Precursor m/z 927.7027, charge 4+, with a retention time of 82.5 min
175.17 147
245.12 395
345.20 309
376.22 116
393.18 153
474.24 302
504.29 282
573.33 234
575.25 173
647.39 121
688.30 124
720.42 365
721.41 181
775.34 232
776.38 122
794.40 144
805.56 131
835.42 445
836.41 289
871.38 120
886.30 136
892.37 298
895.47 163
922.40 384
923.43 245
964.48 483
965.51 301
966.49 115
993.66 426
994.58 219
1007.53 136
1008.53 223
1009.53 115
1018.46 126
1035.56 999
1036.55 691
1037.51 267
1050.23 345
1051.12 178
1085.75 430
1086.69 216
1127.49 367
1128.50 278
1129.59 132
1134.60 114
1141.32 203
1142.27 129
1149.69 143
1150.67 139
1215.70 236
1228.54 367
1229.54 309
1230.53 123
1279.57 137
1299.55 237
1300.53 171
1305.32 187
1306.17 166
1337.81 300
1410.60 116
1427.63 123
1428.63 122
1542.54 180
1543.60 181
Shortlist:
- KIEFEQFLPM[+15.9949]MQAISNNKDQATYEDFVEGLR 70%
- KIEFEQFLPMM[+15.9949]QAISNNKDQATYEDFVEGLR 25%
The doubt is over which residue is modified.
Protein's organism: Homo sapiens | Measured neutral mass: 3706.782 Da
Peak labels, assuming the first:
ion	m/z
y1	175.17
y3	345.20
y4	474.24
y5	573.33
b5	647.39
y6	720.42
y6 iso1	721.41
b6	775.34
b6 iso1	776.38
b13++	805.56
y7	835.42
y7 iso1	836.41
b7	922.40
b7 iso1	923.43
y8	964.48
y8 iso1	965.51
y17++	993.66
a8	1007.53
b8-NH3	1018.46
b8	1035.56
b8 iso1	1036.55
y18++	1050.23
y19++	1085.75
y9	1127.49
y9 iso1	1128.50
y20++	1149.69
y10	1228.54
y10 iso1	1229.54
b10 or y22-H2O++	1279.57
y11	1299.55
y11 iso1	1300.53
b11 or y12-NH3	1410.60
y12	1427.63
y12 iso1	1428.63
y13	1542.54
y13 iso1	1543.60

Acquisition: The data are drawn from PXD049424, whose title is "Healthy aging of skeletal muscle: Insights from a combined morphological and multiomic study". Species: Homo sapiens. Experimental condition: material: skeletal muscle biopsy; clinical group: healthy (no neuromuscular disorder); extract: whole tissue protein lysate, tryptic digest. Digest: trypsin. These are HCD spectra acquired on Orbitrap Fusion Lumos. MS2 resolution: low (0.5 m/z tolerance).